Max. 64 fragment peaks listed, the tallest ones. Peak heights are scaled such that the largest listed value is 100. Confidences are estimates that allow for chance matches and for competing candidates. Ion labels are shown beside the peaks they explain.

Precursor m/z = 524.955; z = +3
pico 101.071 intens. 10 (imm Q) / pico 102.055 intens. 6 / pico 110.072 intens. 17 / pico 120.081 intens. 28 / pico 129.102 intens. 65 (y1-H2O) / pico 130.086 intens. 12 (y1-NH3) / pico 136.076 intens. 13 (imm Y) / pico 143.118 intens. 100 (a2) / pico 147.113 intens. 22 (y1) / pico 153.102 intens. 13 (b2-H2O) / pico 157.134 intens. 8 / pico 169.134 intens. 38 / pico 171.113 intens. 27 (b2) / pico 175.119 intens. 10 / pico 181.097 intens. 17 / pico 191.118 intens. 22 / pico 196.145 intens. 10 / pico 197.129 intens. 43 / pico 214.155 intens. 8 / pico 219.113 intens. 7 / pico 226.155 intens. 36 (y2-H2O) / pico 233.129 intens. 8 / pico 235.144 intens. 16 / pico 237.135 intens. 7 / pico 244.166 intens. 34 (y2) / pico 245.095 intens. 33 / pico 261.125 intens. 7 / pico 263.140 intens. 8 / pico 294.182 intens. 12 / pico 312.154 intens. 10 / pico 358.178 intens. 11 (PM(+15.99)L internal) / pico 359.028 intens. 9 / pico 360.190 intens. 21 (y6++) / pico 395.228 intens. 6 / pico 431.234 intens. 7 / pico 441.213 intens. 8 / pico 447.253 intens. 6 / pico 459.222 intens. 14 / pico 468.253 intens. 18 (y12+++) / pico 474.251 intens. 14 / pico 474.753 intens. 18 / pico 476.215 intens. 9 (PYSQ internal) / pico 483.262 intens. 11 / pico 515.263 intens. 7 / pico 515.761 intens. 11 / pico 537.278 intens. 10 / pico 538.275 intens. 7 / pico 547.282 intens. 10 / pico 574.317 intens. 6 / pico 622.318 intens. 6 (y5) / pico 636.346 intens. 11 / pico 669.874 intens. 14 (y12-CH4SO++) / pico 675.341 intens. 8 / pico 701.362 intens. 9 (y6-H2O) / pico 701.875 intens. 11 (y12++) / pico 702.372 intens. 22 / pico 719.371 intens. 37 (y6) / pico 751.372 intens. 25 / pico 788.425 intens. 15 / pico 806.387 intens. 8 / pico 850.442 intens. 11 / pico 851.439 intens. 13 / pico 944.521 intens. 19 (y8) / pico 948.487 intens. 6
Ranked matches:
1) AVPM(+15.99)LTPKPYSQPK (fairly high)
Modifications: oxidation on M4
Chemical formula: C72H117N17O20S
Monoisotopic mass: 1571.8382 Da
Explained intensity: 46%
Bond coverage: 6 of 13
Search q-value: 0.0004
Species: Homo sapiens
Precursor neutral mass: 1571.843 Da

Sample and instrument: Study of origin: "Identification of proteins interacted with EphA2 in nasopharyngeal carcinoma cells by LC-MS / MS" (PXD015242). The sample was taken from Homo sapiens. Recorded for this sample: strain: 5-8F nasopharyngeal carcinoma cell line; material: cell lysate; health: nasopharyngeal carcinoma; extract: anti-EphA2 co-immunoprecipitate, SDS-PAGE in-gel tryptic digest. Proteins were subjected to digestion with trypsin. Run on Q Exactive, fragmented with HCD.